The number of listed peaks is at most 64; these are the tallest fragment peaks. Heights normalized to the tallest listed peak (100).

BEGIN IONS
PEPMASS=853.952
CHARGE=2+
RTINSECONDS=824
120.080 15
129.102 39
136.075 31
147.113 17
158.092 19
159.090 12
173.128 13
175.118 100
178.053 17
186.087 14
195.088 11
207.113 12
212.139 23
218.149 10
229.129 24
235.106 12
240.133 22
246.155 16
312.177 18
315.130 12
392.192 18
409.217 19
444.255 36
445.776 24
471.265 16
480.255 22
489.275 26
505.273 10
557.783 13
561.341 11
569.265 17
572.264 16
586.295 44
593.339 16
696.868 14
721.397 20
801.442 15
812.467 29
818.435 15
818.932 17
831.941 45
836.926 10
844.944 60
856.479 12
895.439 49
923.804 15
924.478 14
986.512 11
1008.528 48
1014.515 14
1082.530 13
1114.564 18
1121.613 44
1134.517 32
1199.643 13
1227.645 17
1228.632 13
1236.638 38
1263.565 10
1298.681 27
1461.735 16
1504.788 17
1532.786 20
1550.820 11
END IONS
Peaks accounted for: immonium Y at 136.075, y1-NH3 at 158.092, a2 at 173.128, y1 at 175.118, int AY-CO at 207.113, y2-NH3 at 229.129, int AY at 235.106, y2 at 246.155, y3-NH3 at 392.192, y3 at 409.217, b4 at 471.265, y4 at 480.255, b9 2+ at 557.783, b5-NH3 at 569.265, b5 at 586.295, y5 at 593.339, y11 2+ at 696.868, y6 at 721.397, b7 at 812.467, p-H2O 2+ at 844.944, y7 at 895.439, b8 at 986.512, y8 at 1008.528, b9 at 1114.564, y9 at 1121.613, b10 at 1227.645, y10 at 1236.638, b11 at 1298.681, b12 at 1461.735, a13 at 1504.788, b13 at 1532.786
Possible identities:
1. VTNRDIIC[+71.0371]QIAYAR, probable, 90%
PTMs: propionamide on C8; Cleavages seen: 11 of 13; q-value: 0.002; Species: Homo sapiens; Order not shown by the fragments: V1-N3

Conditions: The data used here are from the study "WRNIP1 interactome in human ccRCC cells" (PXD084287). Organism(s): Homo sapiens. Sample details: strain: 786-O; material: cell lysate immunoprecipitate; health: clear cell renal cell carcinoma; treatment: MG132; time: 6 h; extract: anti-WRNIP1 immunoprecipitation. The peptides result from digestion with trypsin. These are HCD spectra acquired on Q Exactive HF.